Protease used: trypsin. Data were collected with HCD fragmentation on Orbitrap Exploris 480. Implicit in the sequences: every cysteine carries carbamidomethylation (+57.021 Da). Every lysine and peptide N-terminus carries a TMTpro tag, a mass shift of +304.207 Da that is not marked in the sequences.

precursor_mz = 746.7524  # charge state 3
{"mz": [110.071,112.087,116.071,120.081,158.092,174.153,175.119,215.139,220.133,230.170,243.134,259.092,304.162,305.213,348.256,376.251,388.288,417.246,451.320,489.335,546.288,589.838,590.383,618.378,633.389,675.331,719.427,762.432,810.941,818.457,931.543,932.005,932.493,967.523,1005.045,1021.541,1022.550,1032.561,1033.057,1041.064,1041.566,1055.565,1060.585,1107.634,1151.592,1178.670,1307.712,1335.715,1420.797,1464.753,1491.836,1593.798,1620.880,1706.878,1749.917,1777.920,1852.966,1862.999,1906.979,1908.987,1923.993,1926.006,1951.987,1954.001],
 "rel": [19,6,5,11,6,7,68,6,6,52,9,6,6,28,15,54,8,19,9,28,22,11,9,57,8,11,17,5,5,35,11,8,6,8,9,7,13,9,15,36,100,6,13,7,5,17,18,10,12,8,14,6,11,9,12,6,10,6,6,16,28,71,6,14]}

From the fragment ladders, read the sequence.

The precursor m/z of 746.7524 at charge 3+ translates to a neutral mass of 2237.235 Da.

The y ladder begins at 19.018 (water plus a proton) and is read from the C-terminus:
y1 175.119: +156.101 = R
y2 304.162: +129.043 = E
y3 417.246: +113.084 = L/I
y4 546.288: +129.042 = E
y5 675.331: +129.043 = E
y6 1107.634: +432.303 = K(+304.21)
y7 1178.670: +71.036 = A
y8 1307.712: +129.042 = E
y9 1420.797: +113.085 = L/I
y10 1491.836: +71.039 = A
y11 1620.880: +129.044 = E
y12 1749.917: +129.037 = E
y13 1862.999: +113.082 = L/I
Delta mass, final y ion to intact peptide (MH+): 375.24 = A with the terminal +304.21

b ions in order from the N-terminus, measured from a proton (1.007):
b1 376.251: +375.244 = A with the terminal +304.21
b2 489.335: +113.084 = L/I
b3 618.378: +129.043 = E
b5 818.457: +200.079 = a gap, perhaps A + E
b6 931.543: +113.086 = L/I
b7 1060.585: +129.042 = E

Record: peptide ALEEALEAKEELER, matched; mass 2237.240 Da, calculated. Telling L from I takes more than these masses.

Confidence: 0.99
What each peak is:
  175.119 y(1)
  304.162 y(2)
  417.246 y(3)
  546.288 y(4)
  675.331 y(5)
  1107.634 y(6)
  1178.670 y(7)
  589.838 y(7)++
  1307.712 y(8)
  1420.797 y(9)
  1491.836 y(10)
  1620.880 y(11)
  810.941 y(11)++
  1749.917 y(12)
  1862.999 y(13)
  932.005 y(13)++
  376.251 b(1)
  489.335 b(2)
  618.378 b(3)
  818.457 b(5)
  931.543 b(6)
  1060.585 b(7)
  158.092 y(1)-NH3
  348.256 a(1)
  590.383 a(3)
  215.139 int. LE-CO
  243.134 int. LE
  259.092 int. EE
  633.389 int. EAK
  762.432 int. EAKE
  112.087 immonium R-NH3
  305.213 cleaved tag